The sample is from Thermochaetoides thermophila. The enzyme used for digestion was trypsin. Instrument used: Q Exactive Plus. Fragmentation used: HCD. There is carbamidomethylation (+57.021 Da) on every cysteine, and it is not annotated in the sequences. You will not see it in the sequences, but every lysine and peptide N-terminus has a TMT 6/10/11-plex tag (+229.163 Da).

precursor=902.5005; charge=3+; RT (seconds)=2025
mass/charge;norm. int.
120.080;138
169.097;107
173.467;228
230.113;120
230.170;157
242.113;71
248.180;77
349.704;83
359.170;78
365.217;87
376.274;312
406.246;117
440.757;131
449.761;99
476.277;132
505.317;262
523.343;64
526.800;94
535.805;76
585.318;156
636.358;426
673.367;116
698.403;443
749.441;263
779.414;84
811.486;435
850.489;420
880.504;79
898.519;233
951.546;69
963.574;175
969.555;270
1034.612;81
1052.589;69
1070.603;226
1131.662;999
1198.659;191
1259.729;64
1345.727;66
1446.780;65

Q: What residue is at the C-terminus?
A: It is lysine (K).

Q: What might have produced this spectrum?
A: SPNGLLSATQFTQPALTLMEK [99%]

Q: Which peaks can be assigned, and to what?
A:
  1131.662 y(8)
  698.403 b(5)
  811.486 b(6)
  636.358 y(3)
  850.489 y(5)
  376.274 y(1)
  969.555 b(8)
  749.441 y(4)
  505.317 y(2)
  898.519 b(7)
  1070.603 b(9)
  1198.659 b(10)
  963.574 y(6)
  230.170 whole tag
  585.318 b(4)
  120.080 Imm-F
  230.113 internal-TQ
  169.097 internal-PA
  1034.612 y(7)
  880.504 b(7)-H2O
  951.546 b(8)-H2O
  1052.589 b(9)-H2O
  1345.727 b(11)
  1446.780 b(12)
  1259.729 y(9)

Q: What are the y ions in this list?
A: y1, y2, y3, y4, y5, y6, y7, y8 and y9.

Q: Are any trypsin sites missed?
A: No.

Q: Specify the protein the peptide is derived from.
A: Fatty acid synthase subunit beta (CTHT_0037750, G0S867, Chaetomium thermophilum), residues 1798 to 1818.

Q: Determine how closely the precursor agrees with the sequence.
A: Theory gives m/z 902.5031; the error is then -2.9 ppm.